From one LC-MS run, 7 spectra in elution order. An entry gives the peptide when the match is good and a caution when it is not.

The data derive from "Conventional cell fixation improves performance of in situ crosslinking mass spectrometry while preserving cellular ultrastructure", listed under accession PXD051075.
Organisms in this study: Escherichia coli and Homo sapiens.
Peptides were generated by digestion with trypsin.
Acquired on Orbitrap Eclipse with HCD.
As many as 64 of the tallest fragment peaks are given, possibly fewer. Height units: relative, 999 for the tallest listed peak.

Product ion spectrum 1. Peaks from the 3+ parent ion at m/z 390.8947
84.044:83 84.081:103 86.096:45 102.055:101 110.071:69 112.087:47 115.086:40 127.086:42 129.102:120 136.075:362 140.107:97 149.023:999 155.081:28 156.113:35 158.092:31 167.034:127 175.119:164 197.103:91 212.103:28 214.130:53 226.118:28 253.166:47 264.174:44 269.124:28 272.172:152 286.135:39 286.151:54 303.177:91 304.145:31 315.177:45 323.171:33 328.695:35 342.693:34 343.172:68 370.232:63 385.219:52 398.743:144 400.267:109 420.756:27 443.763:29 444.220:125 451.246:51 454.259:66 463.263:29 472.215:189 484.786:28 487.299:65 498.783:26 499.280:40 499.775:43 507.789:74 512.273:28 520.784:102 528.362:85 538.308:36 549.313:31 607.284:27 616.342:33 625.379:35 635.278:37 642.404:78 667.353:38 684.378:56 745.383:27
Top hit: RLREEAGALR (tentative) / RLREAEGALR (doubtful)
Two adjacent residues could be the other way round.
Peak annotations, taking the likeliest candidate:
ion	m/z
y1	175.119
Imm-E	102.055
Imm-E-H2O	84.044
y9++	507.789
y5	487.299
b5	684.378
p-NH3+++	385.219
y8++	451.246
Imm-R-NH3	112.087
b2-NH3	253.166
Imm-L/I	86.096
b2-NH3++	127.086
b5-NH3	667.353
b4-NH3	538.308
b5++	342.693
y6	616.342
y1-NH3	158.092
y7	745.383
b9++	498.783
Likely interfering peptide: GREEYEGPNKKPR, 4+, precursor 390.70. Ions: b2 214.130, y2 272.172, b3 343.172, y3 400.267, b4 472.215, y4 528.362, b5 635.278, y5 642.404

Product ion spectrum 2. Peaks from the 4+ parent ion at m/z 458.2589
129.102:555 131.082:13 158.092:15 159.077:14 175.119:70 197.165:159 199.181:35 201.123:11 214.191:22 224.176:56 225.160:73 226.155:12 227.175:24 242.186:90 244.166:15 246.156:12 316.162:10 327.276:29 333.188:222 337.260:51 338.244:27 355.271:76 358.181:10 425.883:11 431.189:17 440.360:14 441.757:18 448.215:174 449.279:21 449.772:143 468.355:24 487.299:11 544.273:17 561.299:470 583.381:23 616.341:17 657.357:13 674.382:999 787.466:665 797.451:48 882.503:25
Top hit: ASAAPKPEPVPVQKGEPK (tentative)
Peak annotations:
ion	m/z
y1-H2O	129.102
y8	882.503
y8++	441.757
y2	244.166
b2	159.077
a2	131.082
y2-H2O	226.155
Likely interfering peptide: KLILDSAR, 2+, precursor 458.28. Ions: y1 175.119, b2 242.186, y2 246.156, y3 333.188, b3 355.271, y4 448.215, b4 468.355, y5 561.299, b5 583.381, y6 674.382, y7 787.466

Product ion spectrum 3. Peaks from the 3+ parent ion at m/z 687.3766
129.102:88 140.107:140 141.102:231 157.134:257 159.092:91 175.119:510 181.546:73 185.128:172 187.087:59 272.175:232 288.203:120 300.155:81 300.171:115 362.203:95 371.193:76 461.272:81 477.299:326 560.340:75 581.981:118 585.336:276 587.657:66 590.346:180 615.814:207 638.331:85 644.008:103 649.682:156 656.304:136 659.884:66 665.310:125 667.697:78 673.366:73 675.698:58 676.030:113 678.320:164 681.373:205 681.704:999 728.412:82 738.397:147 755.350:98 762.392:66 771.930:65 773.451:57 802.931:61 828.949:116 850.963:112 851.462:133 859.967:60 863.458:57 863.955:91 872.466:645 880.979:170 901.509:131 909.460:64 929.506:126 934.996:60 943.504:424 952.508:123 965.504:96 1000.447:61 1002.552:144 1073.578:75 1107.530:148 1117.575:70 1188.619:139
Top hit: LWSNSHRPELVRPALER (fairly confident)
Precursor mass error: +0.2 ppm
Intensity explained: 58%
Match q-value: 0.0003
Protein match: Aldo-keto reductase family 1 member C2 (AKR1C2, P52895)
Organism: Homo sapiens
Peak annotations:
ion	m/z
p-NH3+++	681.704
y15-NH3++	872.466
y1	175.119
b16++	943.504
y8++	477.299
y5	585.336
int(AL-CO)	157.134
a2	272.175
p-H2O+++	681.373
y10++	590.346
int(AL)	185.128
y15++	880.979
y16+++	649.682
b9	1107.530
b12++	738.397
y14-NH3++	828.949
b2	300.171
y16-NH3++	965.504
Imm-W	159.092
y12-NH3++	728.412
y15+++	587.657
y11-NH3++	659.884
y13-NH3++	771.930
b16-NH3++	934.996

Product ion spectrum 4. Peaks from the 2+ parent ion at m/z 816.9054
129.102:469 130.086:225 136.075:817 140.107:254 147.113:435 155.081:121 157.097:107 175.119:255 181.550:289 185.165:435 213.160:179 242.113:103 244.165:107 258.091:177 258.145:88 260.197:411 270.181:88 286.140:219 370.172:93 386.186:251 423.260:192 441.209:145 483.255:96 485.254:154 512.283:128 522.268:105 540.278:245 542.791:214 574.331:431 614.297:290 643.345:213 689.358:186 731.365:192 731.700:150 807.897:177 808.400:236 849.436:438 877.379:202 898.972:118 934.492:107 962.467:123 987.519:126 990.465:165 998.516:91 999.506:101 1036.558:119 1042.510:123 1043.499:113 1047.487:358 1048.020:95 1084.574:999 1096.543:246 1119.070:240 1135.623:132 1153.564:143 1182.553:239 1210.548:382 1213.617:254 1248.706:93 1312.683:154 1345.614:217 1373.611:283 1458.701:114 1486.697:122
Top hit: ESGDRNFAIGYYLK (fairly confident)
Precursor mass error: +1.1 ppm
Intensity explained: 38%
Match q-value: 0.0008
Protein match: Glutaminase kidney isoform, mitochondrial (GLS, O94925)
Organism: Homo sapiens
Peak annotations:
ion	m/z
Imm-Y	136.075
y1-H2O	129.102
y1	147.113
y2	260.197
b11	1210.548
b10	1047.487
b12	1373.611
a11	1182.553
p-H2O++ iso1	808.400
y1-NH3	130.086
a12	1345.614
y5	643.345
b8	877.379
y3	423.260
p-H2O++	807.897
b9	990.465
a9	962.467
b13	1486.697
a13	1458.701

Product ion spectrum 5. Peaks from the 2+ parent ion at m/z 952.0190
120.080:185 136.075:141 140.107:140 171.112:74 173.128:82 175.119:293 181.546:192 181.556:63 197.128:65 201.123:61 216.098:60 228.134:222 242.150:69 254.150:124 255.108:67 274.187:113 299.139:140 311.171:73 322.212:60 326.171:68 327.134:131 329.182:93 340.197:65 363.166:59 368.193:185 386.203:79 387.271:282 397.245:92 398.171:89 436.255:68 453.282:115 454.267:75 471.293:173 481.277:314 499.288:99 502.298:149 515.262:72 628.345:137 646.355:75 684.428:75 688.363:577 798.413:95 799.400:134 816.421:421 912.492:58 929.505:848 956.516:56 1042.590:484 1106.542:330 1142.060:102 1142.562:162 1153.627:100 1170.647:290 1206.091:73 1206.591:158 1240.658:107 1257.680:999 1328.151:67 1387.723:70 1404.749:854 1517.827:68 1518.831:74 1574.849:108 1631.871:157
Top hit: GTLGGLFSQILQGEDIVR (confident)
Precursor mass error: +1.2 ppm
Intensity explained: 75%
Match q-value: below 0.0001
Protein match: Apoptosis inhibitor 5 (API5, Q9BZZ5)
Organism: Homo sapiens
Peak annotations:
ion	m/z
y11	1257.680
y12	1404.749
y8	929.505
y6	688.363
y9	1042.590
y7	816.421
b6-H2O	481.277
y1	175.119
y10	1170.647
y3	387.271
int(LGG)	228.134
Imm-F	120.080
b5-H2O	368.193
a6	471.293
y15	1631.871
y4	502.298
b7-H2O	628.345
y7-NH3	799.400
b3-H2O	254.150
y2	274.187
y14	1574.849
y11-NH3	1240.658
y10-NH3	1153.627
b6	499.288
y7-H2O	798.413
b4	329.182
b5	386.203
b7	646.355
y13 iso1	1518.831
int(LG)	171.112
b4-H2O	311.171
y12-NH3	1387.723
int(QI)	242.150
y13	1517.827
int(SQ)	216.098
int(FSQ)	363.166
b10-H2O	956.516

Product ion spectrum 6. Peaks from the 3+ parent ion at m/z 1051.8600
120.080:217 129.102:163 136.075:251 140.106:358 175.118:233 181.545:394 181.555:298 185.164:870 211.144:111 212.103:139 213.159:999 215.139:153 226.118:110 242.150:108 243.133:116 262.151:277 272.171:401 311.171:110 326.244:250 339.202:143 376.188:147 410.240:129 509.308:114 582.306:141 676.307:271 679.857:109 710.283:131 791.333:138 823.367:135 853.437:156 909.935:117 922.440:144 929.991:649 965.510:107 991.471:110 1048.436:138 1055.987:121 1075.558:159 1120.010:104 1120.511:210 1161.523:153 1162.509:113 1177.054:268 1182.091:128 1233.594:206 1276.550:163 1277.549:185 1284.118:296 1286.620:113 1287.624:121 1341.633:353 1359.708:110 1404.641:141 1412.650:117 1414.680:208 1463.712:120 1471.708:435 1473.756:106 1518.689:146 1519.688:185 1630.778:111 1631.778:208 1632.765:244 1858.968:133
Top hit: IVLFDTLLEEYSVLNKDIQEDSGMEPR (confident)
Precursor mass error: -0.2 ppm
Intensity explained: 42%
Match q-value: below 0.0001
Protein match: CAAX prenyl protease 1 homolog (ZMPSTE24, O75844)
Organism: Homo sapiens
Peak annotations:
ion	m/z
b2	213.159
a2	185.164
y2	272.171
y6	676.307
Imm-Y	136.075
b3	326.244
y1	175.118
Imm-F	120.080
y19++ iso1	1120.511
y24++	1414.680
y14	1631.778
y13 iso1	1519.688
y11 iso1	1277.549
y11	1276.550
y10	1161.523
int(LFD)	376.188
y13	1518.689
y12	1404.641
y7	791.333
y9	1048.436
y19++	1120.010

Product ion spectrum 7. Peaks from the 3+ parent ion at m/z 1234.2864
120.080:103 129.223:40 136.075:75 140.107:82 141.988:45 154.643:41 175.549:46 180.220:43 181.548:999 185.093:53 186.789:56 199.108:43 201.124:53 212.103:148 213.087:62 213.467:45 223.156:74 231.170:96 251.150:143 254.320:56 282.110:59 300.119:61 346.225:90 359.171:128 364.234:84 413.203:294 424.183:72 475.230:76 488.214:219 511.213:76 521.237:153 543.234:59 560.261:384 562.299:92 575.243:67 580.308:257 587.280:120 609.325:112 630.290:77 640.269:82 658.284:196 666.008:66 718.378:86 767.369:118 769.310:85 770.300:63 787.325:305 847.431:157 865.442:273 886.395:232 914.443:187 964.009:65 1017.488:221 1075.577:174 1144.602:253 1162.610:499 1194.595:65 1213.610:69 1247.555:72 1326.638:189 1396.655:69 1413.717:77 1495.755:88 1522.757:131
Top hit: HLLSEPSTPLSPPGPGDVFFPSLDPVPDSPNFEVI (fairly confident)
Precursor mass error: +0.7 ppm
Intensity explained: 50%
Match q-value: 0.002
Protein match: V-type immunoglobulin domain-containing suppressor of T-cell activation (VSIR, Q9H7M9)
Organism: Homo sapiens
Peak annotations:
ion	m/z
b11	1162.610
int(PSLD)	413.203
b8	865.442
b5	580.308
b11-H2O	1144.602
y9	1017.488
int(PNFE)	488.214
int(PDSPNF)	658.284
b10	1075.577
b8-H2O	847.431
int(PPGPGD)	521.237
int(GPG)	212.103
b2	251.150
int(PNF)	359.171
int(PNFEV)	587.280
int(PSLDPV)	609.325
Imm-F	120.080
y2	231.170
b5-H2O	562.299
b3-H2O	346.225
y6	718.378
b3	364.234
int(PDSPN)	511.213
a2	223.156
int(PGPGD)	424.183
y11	1213.610
int(PDS)	300.119
int(PDS-H2O)	282.110